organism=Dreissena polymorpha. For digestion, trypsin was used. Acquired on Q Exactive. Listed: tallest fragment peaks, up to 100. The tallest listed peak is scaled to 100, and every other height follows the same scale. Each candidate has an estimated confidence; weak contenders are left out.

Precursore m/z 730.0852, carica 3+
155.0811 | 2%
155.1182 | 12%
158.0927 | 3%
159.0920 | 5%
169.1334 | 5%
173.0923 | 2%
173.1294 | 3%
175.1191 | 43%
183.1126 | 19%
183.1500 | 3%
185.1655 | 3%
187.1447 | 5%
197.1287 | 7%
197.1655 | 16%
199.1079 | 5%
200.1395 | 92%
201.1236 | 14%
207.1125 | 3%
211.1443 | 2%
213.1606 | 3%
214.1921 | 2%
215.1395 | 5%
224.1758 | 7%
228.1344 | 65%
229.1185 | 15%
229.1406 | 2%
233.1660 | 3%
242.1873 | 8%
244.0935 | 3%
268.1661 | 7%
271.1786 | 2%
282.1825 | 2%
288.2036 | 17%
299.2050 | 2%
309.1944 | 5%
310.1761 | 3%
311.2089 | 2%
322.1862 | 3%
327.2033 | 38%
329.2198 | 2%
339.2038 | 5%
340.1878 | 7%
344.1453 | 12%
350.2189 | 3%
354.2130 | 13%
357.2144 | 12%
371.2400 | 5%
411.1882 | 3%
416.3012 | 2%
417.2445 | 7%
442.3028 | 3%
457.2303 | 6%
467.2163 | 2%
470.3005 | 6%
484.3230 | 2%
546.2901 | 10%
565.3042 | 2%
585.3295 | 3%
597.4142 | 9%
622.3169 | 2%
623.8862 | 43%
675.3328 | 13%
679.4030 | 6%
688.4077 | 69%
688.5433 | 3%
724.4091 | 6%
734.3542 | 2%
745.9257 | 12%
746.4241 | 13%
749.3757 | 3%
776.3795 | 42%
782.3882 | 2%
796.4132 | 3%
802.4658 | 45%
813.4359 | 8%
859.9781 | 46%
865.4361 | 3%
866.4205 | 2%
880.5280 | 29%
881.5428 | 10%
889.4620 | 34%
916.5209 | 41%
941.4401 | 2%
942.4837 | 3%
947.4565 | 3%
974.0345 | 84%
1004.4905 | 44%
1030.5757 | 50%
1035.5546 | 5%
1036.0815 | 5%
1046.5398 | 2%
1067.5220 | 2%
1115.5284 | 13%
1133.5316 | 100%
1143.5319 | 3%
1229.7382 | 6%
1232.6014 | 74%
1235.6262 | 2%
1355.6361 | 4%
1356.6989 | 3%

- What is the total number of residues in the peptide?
  Residue count: 19.

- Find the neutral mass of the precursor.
  The expression (m/z − 1.00728) × 3 evaluates to 2187.234 Da.

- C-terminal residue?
  It is arginine (R).

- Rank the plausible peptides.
  1) KLDIDLDEPLRPGEILPVR, 99%

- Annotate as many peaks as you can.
  - y17++, 974.0345
- y12++, 688.4077
- y18++, 1030.5757
- y15++, 859.9781
- y14++, 802.4658
- y1+, 175.1191
- y11++, 623.8862
- y16++, 916.5209
- y8+, 880.5280
- LD internal, 229.1185
- LD-CO internal, 201.1236
- y3-NH3+, 354.2130
- y13++ isotope, 746.4241
- b3+, 357.2144
- DID internal, 344.1453
- y13++, 745.9257
- y5+, 597.4142
- b7+, 813.4359
- b2+, 242.1873
- b2-H2O+, 224.1758
- b3-NH3+, 340.1878
- PV internal, 197.1287
- prec-NH3+++, 724.4091
- y11-NH3+, 1229.7382
- y12-H2O++, 679.4030
- LDID internal, 457.2303
- b4+, 470.3005
- b3-H2O+, 339.2038
- y3+, 371.2400
- PV-CO internal, 169.1334
- b8+, 942.4837
- PL-CO internal, 183.1500
- b5+, 585.3295
- a4+, 442.3028
- y1-NH3+, 158.0927
- b14++, 796.4132
- PL internal, 211.1443
- PG internal, 155.0811
- y5++, 299.2050
- a3+, 329.2198
- a2+, 214.1921
- y4+, 484.3230
Looks chimeric with: NLVEDITEEEIR, charge 2, m/z 730.37; its peaks: b2+ 228.1344, y2+ 288.2036, b3+ 327.2033, y3+ 417.2445, y4+ 546.2901, y5+ 675.3328, y6+ 776.3795, y7+ 889.4620, y8+ 1004.4905, y9+ 1133.5316, y10+ 1232.6014